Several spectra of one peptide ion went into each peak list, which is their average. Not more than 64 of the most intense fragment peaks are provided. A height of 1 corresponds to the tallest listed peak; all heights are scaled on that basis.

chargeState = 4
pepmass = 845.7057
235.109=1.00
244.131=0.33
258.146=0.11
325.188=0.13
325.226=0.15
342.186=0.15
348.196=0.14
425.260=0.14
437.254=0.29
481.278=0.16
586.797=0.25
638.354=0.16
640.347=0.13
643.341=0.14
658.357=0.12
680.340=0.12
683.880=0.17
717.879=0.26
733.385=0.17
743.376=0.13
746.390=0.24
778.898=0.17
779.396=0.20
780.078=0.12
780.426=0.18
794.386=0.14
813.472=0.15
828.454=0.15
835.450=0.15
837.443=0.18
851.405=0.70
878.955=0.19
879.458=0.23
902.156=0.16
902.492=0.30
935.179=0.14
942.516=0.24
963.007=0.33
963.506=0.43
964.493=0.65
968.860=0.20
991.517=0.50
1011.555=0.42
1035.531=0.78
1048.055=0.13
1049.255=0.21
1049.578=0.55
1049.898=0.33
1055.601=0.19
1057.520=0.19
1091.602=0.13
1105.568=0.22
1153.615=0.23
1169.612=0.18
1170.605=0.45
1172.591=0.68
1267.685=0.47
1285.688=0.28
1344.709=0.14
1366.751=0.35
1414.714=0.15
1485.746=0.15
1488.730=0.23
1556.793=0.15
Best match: SFLGATVGLPVKDLGPASLAAELHAIGNGADYVR, 0.99
PTMs: none; Backbone bonds with an ion: 23 of 33
Fragment assignments:
m/z 235.109: b2
m/z 244.131: internal KD
m/z 258.146: internal TVG
m/z 325.226: internal PVK
m/z 348.196: b3
m/z 437.254: y3
m/z 586.797: y11++
m/z 658.357: b7-H2O
m/z 680.340: y6
m/z 733.385: b8
m/z 743.376: y14++
m/z 778.898: y15++
m/z 779.396: y15++ M+1
m/z 780.078: y23+++
m/z 780.426: y23+++ M+1
m/z 794.386: y7
m/z 828.454: b9-H2O
m/z 835.450: y16++
m/z 851.405: y8
m/z 878.955: y17++
m/z 879.458: y17++ M+1
m/z 902.156: y27+++
m/z 902.492: y27+++ M+1
m/z 935.179: y28+++
m/z 963.007: y19++
m/z 963.506: y19++ M+1
m/z 964.493: y9
m/z 968.860: y29+++
m/z 991.517: y20++
m/z 1011.555: y31+++
m/z 1035.531: y10
m/z 1049.255: y32+++
m/z 1049.578: y32+++ M+1
m/z 1049.898: y32+++ M+2
m/z 1105.568: y22++
m/z 1169.612: y23++
m/z 1172.591: y11
m/z 1267.685: y25++
m/z 1414.714: y13
m/z 1485.746: y14
m/z 1556.793: y15

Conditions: Taxonomy: Escherichia coli. These are HCD spectra.